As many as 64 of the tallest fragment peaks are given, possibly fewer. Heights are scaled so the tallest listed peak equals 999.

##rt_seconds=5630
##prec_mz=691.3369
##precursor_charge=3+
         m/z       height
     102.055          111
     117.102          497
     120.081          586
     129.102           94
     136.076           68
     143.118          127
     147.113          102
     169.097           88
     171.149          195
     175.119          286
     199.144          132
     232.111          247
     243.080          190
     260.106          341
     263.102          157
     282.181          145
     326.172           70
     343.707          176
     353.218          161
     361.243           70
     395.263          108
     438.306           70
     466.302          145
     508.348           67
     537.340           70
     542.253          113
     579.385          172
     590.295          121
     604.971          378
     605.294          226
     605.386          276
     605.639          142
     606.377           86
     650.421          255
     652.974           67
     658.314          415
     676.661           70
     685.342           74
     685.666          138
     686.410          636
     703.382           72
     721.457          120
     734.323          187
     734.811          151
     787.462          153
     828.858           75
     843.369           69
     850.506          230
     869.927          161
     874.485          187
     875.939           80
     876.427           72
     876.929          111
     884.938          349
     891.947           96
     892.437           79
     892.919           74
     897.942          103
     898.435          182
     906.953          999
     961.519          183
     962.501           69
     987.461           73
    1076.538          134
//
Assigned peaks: none made
First choice: not identified
Measured neutral mass: 2070.989 Da

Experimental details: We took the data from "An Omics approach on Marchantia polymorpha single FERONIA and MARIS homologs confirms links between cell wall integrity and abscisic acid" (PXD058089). Sample source (organism): Marchantia polymorpha. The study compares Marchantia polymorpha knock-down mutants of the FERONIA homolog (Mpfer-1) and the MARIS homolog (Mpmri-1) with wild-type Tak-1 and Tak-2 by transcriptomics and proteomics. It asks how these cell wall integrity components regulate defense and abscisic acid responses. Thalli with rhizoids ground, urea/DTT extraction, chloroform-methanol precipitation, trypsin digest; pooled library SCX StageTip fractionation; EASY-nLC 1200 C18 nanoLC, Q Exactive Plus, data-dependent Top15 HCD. Recorded for this sample: run type: fraction series; material: thallus with rhizoids; pooled conditions: Tak-1, Tak-2, Mpfer-1, Mpmri-1; extract: strong cation exchange fractionation; fraction: SCX fraction 7. Proteolytic enzyme: trypsin. Spectra were recorded on Q Exactive Plus using HCD fragmentation.